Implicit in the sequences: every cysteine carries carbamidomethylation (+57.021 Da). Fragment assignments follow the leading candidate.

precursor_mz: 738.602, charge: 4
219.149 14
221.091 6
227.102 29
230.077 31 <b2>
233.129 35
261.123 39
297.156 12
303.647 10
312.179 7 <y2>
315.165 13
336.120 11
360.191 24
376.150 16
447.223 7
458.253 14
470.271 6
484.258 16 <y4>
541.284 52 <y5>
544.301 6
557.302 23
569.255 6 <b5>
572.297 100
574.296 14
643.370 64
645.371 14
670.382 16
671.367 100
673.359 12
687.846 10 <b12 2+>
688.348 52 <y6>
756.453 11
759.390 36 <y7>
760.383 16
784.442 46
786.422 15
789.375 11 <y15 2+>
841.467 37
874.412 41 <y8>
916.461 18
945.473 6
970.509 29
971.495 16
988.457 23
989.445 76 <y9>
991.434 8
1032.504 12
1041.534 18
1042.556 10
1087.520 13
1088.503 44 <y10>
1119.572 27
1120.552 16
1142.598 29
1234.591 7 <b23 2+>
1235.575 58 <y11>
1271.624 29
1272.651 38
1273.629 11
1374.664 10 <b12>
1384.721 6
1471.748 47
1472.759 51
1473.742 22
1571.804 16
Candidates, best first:
#1 NDPELGKYWASLGDGIFVN[+0.9840]DAFGTAHR (confidence 0.90)
PTMs: deamidation on N19 | Calculated monoisotopic mass: 2950.3886 Da | Backbone bonds with an ion: 12 of 26 | Source protein: Phosphoglycerate kinase (pgk, Q8DVV2) | Protein positions: 131-157 | Measured neutral mass: 2950.379 Da

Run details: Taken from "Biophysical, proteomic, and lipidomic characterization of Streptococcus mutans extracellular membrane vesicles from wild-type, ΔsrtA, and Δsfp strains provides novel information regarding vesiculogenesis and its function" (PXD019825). The sample was obtained from Streptococcus mutans serotype C. Conditions of this sample: material: cytoplasmic membrane; medium: Terleckyj defined medium; genotype: srtA deletion. The proteins had been digested by trypsin. The data come from Q Exactive HF.